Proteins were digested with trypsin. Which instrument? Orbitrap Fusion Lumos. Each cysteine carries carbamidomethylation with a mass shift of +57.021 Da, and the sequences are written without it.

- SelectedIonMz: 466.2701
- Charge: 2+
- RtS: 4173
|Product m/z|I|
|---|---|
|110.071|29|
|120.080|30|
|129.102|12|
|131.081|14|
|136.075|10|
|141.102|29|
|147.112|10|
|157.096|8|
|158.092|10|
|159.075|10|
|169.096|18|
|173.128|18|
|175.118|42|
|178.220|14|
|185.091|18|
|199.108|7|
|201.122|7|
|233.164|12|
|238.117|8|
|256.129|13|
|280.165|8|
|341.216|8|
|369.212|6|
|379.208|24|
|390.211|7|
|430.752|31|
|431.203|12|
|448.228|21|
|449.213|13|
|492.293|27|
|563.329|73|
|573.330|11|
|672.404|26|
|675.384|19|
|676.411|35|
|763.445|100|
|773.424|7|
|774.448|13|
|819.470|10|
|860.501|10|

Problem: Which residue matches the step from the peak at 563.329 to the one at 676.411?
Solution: gap=113.082; residue=leucine or isoleucine (L/I); residue mass=113.084

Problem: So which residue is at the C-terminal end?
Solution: Arginine, symbol R.

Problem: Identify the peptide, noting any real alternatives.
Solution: APSIALGFR
Est. probability: 0.99

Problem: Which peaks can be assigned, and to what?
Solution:
imm. F	120.080
a2	141.102
int(PS-CO)	157.096
y1-NH3	158.092
b2	169.096
int(SI-CO)	173.128
y1	175.118
int(PS)	185.091
int(SI)	201.122
b3-H2O	238.117
b3	256.129
a4	341.216
b4	369.212
y3	379.208
y8 2+	430.752
y4	492.293
y5	563.329
y6	676.411
y7	763.445
y8	860.501